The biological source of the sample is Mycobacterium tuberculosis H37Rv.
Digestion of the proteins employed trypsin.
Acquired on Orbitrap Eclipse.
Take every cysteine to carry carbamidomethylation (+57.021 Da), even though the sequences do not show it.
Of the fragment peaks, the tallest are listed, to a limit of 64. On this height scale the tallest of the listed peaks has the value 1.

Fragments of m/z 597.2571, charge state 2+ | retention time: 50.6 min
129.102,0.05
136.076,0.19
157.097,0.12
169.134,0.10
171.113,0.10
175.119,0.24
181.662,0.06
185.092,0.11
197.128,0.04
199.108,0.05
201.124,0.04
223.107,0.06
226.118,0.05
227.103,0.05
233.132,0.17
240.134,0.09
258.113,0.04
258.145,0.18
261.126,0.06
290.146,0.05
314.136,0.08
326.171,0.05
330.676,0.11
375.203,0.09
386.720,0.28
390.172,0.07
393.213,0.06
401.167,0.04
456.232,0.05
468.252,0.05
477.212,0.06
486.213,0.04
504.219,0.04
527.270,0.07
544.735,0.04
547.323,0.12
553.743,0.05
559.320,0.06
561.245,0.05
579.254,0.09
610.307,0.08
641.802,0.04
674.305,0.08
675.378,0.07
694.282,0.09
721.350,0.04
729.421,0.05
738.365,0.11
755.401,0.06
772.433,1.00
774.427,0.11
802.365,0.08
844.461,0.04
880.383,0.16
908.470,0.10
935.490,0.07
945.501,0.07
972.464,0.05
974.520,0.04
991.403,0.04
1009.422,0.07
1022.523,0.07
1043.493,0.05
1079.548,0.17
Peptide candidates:
#1 SPESVDGW[+31.9898]ER [good]
PTMs: dioxidation on W8
Molecular formula: C49H72N14O21
Theoretical neutral mass: 1192.4996 Da
Intensity explained: 19%
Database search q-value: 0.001
Stretches of unproven order: G7-E9
What each peak is:
157.097	a2
175.119	y1
185.092	b2
314.136	b3
401.167	b4
504.219	y3-H2O
544.735	y9-H2O++
553.743	y9++
561.245	y4-H2O
579.254	y4
694.282	y5
880.383	y7
1009.422	y8